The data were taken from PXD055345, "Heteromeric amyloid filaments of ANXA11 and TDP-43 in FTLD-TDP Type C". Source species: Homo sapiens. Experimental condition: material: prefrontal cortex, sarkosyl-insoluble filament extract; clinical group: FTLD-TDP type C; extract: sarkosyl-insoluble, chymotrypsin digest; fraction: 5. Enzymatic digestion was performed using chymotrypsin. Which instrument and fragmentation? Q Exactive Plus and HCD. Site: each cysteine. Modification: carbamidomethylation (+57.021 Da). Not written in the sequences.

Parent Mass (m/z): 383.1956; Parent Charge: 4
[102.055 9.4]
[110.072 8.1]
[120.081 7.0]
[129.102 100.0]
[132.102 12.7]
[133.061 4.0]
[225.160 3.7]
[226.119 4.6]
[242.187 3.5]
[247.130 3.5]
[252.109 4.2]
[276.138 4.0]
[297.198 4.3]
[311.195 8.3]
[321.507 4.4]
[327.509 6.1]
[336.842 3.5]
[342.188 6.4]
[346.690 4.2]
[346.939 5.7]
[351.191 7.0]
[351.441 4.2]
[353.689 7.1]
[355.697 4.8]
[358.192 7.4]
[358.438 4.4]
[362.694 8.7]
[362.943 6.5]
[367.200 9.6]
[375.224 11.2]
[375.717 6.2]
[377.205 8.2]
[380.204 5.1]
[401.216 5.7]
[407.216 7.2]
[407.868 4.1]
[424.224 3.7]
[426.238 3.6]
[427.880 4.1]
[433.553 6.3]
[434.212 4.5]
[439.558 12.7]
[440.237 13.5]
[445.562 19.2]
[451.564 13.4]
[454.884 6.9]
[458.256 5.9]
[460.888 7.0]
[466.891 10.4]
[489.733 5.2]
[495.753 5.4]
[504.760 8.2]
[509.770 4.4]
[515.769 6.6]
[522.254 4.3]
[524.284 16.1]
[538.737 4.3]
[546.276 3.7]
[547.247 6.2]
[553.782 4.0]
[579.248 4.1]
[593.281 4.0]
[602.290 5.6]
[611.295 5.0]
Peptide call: LKKNHEEEM[Oxidation]KDL, probability 0.99
PTMs: oxidation on M9; Molecular formula: C64H108N18O23S; Mass error: -1.5 ppm; Intensity explained: 25%; Bond coverage: 8 of 11; Protein: Keratin, type I cytoskeletal 10 (KRT10, P13645); Position in protein: 283-294; Observed mass: 1528.753 Da; Order not fixed by the main ion series: L1-K2, K3-H5
Peak identities:
- y1, 132.102
- y2, 247.130
- y3, 375.224
- y4, 522.254
- b2, 242.187
- b5^2+, 311.195
- b6^2+, 375.717
- b7^2+, 440.237
- b8^2+, 504.760
- b8^3+, 336.842
- b11^3+, 466.891
- b2-NH3, 225.160
- b6-NH3^2+, 367.200
- b8-H2O^2+, 495.753
- internal KNH, 380.204
- E immonium, 102.055
- H immonium, 110.072